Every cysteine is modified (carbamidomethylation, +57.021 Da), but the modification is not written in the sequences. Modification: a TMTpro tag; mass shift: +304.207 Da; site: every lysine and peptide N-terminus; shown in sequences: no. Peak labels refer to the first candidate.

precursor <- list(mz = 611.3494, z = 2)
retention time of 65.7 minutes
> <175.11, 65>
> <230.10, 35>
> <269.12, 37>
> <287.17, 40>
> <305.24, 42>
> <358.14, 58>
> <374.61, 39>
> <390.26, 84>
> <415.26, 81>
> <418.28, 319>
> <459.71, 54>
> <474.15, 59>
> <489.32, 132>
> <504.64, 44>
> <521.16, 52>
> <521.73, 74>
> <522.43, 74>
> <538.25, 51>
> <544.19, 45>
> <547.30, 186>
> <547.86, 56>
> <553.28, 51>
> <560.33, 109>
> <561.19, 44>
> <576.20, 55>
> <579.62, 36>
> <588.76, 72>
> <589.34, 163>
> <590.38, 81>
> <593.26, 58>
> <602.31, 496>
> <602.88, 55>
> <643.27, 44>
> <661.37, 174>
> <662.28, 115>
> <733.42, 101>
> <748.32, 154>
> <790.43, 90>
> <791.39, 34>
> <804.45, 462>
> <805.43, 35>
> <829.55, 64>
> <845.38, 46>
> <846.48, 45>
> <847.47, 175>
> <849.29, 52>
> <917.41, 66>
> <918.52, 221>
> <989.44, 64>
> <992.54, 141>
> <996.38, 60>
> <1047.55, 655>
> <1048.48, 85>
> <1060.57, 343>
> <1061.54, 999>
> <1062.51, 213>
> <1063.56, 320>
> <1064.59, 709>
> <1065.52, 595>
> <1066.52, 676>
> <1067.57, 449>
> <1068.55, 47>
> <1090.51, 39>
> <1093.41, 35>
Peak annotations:
b7	1047.55
precursor-H2O 2+	602.31
y7	804.45
b1	418.28
b6	918.52
b5	847.47
b4	661.37
b2	489.32
y5	662.28
b3	560.33
y6	733.42
b7 isotope	1048.48
a1	390.26
y1	175.11
b5-H2O	829.55
y4-NH3	544.19
y2-NH3	287.17
y7 isotope	805.43
Peptide call: LAATWAER
Match confidence: 99%
Other contenders: -
PTMs: only the fixed ones
Chemical formula: C49[13C]7H89N13[15N]2O15
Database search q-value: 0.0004
Measured neutral mass: 1220.684 Da

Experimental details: Taxonomy: Streptomyces formicae. The sample: material: whole-cell biomass; medium: SFM agar; time: 5 days growth. Proteolysis was carried out with trypsin. Instrument used: Orbitrap Eclipse. Fragmentation used: CID. Fragments were measured at unit resolution, so match them within 0.5 m/z.